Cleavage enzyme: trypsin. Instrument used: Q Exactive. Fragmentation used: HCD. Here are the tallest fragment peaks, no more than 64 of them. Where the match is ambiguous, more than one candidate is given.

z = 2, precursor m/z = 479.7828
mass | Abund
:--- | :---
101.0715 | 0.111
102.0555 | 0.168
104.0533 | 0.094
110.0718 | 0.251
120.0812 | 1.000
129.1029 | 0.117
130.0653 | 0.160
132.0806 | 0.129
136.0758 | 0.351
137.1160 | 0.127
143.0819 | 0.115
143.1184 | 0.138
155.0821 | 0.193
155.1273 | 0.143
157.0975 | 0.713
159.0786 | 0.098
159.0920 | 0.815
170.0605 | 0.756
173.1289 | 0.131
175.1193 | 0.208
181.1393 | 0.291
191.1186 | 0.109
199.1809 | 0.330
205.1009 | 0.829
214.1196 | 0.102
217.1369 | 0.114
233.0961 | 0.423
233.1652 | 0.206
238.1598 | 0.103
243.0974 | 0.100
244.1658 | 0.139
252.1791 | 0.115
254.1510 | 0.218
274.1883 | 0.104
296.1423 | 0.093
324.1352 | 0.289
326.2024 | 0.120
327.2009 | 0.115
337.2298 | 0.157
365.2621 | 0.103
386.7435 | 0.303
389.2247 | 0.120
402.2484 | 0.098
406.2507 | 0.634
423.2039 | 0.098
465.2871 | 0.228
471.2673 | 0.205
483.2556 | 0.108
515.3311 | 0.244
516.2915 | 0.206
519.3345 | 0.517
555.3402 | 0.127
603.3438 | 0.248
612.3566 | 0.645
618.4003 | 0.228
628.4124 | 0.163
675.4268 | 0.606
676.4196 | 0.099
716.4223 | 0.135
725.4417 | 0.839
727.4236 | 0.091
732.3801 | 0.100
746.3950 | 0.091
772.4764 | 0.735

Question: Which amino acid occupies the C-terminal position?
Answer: Arginine (R).

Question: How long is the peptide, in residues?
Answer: Length: 9 residues.

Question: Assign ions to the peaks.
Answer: 181.1393: y1 +R[+6.0201], 238.1598: y2 +G, 406.2507: y4 +PA, 519.3345: y5 +L, 618.4003: y6 +V, 675.4268: y7 +G, 772.4764: y8 +P, 386.7435: y8²⁺, 389.2247: y4-NH3, 471.2673: precursor-NH3²⁺, 254.1510: internal PGV, 159.0920: W immonium

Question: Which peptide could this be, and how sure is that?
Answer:
1. WPGVLPAGR[+6.0201] - near certain

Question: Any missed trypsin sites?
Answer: It has none.

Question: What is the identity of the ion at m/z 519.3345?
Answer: Peak m/z 519.3345 -> y5: the last 5 residues (LPAGR), charge 1+.